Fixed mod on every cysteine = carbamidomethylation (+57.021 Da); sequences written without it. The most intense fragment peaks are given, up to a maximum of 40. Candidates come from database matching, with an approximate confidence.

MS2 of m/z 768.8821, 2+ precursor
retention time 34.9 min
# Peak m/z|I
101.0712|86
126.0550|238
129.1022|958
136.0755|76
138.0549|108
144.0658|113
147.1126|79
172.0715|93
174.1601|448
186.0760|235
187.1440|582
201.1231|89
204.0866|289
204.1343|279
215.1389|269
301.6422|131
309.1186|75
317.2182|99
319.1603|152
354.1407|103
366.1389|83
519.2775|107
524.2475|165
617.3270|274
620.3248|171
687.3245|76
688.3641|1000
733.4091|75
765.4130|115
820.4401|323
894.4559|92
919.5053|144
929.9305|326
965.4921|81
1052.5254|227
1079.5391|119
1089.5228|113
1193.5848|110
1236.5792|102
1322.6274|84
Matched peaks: y1 at 147.1126; y2 at 204.1343; y3 at 319.1603; y5 at 519.2775; y6 at 620.3248; y7 at 733.4091; y8 at 820.4401; y9 at 919.5053; y10 at 1079.5391; y11 at 1193.5848; y12 at 1322.6274; b2 at 215.1389; y1-H2O at 129.1022; a2 at 187.1440
Matches:
#1 TLENCVSITSIDGK: 99%
Modifications: only the fixed ones
Share of listed intensity explained: 42%
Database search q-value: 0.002
Species: Xenopus laevis
Order not shown by the fragments: T1-L2, S10-I11

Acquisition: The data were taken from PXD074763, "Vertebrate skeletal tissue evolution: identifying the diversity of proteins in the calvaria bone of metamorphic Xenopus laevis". Biological source: Xenopus laevis. The study characterises the protein composition of calvaria (frontoparietal) bone from metamorphic Xenopus laevis tadpoles, to compare variation between sister proteins produced by gene duplication. Bone matrix proteins were extracted sequentially with guanidine (E1) and then EDTA (E2) and analysed by shotgun proteomics. Sample details: material: calvaria bone (frontoparietal); time: stage NF60 (metamorphic tadpole). Protein digestion was performed with trypsin. The fragmentation method was HCD, and the measurements were made on Q Exactive HF-X.